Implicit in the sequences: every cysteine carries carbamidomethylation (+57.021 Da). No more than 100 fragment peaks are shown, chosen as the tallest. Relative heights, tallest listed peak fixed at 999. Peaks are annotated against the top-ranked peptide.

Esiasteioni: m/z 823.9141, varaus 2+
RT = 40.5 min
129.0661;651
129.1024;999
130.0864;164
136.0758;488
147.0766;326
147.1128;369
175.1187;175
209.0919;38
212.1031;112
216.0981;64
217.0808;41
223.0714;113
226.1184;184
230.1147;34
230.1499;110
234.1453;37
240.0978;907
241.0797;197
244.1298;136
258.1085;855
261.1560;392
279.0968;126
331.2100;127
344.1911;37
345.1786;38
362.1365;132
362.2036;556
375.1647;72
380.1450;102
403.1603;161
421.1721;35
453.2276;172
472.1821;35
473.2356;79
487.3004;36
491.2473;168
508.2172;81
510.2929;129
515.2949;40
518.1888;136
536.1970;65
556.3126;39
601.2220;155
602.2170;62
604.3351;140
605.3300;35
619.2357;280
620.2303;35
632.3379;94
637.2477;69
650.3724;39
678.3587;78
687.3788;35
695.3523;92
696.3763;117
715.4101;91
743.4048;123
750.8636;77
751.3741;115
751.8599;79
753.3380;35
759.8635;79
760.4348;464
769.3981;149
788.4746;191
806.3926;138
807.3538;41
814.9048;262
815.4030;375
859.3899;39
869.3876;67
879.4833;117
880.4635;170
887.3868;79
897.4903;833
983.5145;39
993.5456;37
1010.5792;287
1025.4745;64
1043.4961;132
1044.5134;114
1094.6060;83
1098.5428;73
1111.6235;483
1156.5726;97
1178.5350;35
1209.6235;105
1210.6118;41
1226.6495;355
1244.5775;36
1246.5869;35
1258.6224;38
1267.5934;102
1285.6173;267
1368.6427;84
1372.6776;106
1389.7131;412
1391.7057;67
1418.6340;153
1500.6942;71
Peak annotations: 147.11 y1, 261.16 y2, 362.20 y3, 491.25 y4, 604.34 y5, 760.43 y6, 897.49 y7, 1010.58 y8, 1111.62 y9, 556.31 y9++, 1226.65 y10, 1389.71 y11, 695.35 y11++, 258.11 b2, 421.17 b3, 536.20 b4, 637.25 b5, 887.39 b7, 1043.50 b8, 1156.57 b9, 1285.62 b10, 1500.69 b12, 750.86 b12++, 129.10 y1-H2O, 130.09 y1-NH3, 244.13 y2-NH3, 344.19 y3-H2O, 345.18 y3-NH3, 473.24 y4-H2O, 743.40 y6-NH3, 879.48 y7-H2O, 880.46 y7-NH3, 993.55 y8-NH3, 1094.61 y9-NH3, 1209.62 y10-NH3, 1372.68 y11-NH3, 240.10 b2-H2O, 241.08 b2-NH3, 403.16 b3-H2O, 518.19 b4-H2O, 619.24 b5-H2O, 869.39 b7-H2O, 1025.47 b8-H2O, 1267.59 b10-H2O, 1368.64 b11-H2O, 230.11 a2, 859.39 a7, 814.90 parent-H2O++, 815.40 parent-NH3++, 216.10 internal TN, 217.08 internal DT, 279.10 internal YD, 362.14 internal YDT-H2O, 380.15 internal YDT, 136.08 immonium Y
Candidate: EQYDTIHRLETNK
Estimated confidence: almost certain
Molecular formula: C70H111N21O25; Calculated mass: 1645.8060 Da; Error: +4.6 ppm; Protein match: Pre-mRNA-splicing factor CWC22 homolog (CWC22, Q9HCG8); Measured neutral mass: 1645.814 Da; Order not shown by the fragments: E1-Q2

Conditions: Sample: Homo sapiens. Sample conditions: material: cell line; strain: OVCAR5. Proteolysis was carried out with trypsin. Fragmentation was done with HCD.